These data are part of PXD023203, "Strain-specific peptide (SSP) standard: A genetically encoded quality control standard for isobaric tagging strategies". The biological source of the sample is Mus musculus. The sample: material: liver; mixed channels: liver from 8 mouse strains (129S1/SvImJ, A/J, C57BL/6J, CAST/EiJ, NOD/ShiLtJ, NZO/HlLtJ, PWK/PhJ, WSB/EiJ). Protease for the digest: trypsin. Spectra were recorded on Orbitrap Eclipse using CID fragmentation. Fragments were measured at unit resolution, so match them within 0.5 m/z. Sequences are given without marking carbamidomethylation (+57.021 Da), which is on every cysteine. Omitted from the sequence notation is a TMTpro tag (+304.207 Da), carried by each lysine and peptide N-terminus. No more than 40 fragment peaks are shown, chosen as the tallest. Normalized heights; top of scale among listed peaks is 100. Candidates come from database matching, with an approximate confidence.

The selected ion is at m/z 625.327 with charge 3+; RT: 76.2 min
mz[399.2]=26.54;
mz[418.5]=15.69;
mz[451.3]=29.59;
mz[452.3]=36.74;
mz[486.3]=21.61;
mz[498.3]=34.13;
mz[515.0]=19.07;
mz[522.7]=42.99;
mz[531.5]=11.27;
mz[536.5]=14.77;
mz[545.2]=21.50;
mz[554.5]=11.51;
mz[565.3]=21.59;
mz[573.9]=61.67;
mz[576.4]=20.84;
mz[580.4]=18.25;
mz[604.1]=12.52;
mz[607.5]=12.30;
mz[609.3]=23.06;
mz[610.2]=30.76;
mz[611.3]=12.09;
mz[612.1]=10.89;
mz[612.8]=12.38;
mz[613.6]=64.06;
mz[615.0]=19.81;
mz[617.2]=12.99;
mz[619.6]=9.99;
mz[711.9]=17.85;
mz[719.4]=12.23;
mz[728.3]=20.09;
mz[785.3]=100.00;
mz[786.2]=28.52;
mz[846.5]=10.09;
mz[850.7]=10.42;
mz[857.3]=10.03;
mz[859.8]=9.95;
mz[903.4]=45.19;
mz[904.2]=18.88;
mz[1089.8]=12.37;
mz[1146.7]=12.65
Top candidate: LAQS[Formyl]NGWGVMVSHR 85%
PTMs: formylation on S4
Chemical formula: C75[13C]7H129N23[15N]2O23S
Intensity explained: 51%
Bond coverage: 8 of 13
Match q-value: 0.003
Order not shown by the fragments: L1-Q3, S4-N5, V9-M10, S12-H13
Matched peaks: 399.2 y3, 452.3 b6(2+), 486.3 y8(2+) or y13(3+), 498.3 y4, 515.0 y9(2+), 545.2 b7(2+), 573.9 b8(2+), 617.2 b3, 619.6 precursor-H2O(3+), 728.3 y6, 785.3 y7, 786.2 y7+i, 846.5 b5, 850.7 b13(2+), 903.4 b6, 904.2 b6+i